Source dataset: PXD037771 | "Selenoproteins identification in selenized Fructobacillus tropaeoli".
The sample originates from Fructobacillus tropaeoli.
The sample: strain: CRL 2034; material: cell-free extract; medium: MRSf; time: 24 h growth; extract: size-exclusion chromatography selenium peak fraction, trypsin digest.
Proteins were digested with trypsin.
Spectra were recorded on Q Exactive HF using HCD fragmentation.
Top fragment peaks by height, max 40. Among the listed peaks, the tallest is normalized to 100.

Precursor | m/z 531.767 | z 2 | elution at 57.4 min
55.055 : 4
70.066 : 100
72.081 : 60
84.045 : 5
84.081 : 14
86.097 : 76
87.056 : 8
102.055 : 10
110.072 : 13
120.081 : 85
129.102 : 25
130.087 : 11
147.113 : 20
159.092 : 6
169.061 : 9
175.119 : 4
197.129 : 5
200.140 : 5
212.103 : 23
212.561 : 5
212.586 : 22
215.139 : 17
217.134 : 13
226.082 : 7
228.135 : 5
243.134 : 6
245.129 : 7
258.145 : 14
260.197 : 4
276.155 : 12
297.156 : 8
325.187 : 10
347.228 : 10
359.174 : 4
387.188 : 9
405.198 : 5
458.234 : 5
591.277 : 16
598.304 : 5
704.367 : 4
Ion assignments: 70.066 is imm P, 84.045 is imm E-H2O, 84.081 is imm K-NH3, 86.097 is imm L/I, 87.056 is imm N, 102.055 is imm E, 120.081 is imm F, 129.102 is y1-H2O, 130.087 is y1-NH3, 147.113 is y1, 159.092 is imm W, 200.140 is int. NI-CO, 212.103 is int. PN, 217.134 is a2, 228.135 is int. NI, 245.129 is b2, 258.145 is y2-H2O, 276.155 is y2, 325.187 is int. PNI, 359.174 is b3, 387.188 is y3-H2O, 405.198 is y3, 458.234 is y7++, 591.277 is y4, 704.367 is y5
Best candidate: FPNIWEEK
Probability: 0.99
Could also be: none
Mods: none
Formula: C51H71N11O14
Order taken from the database: none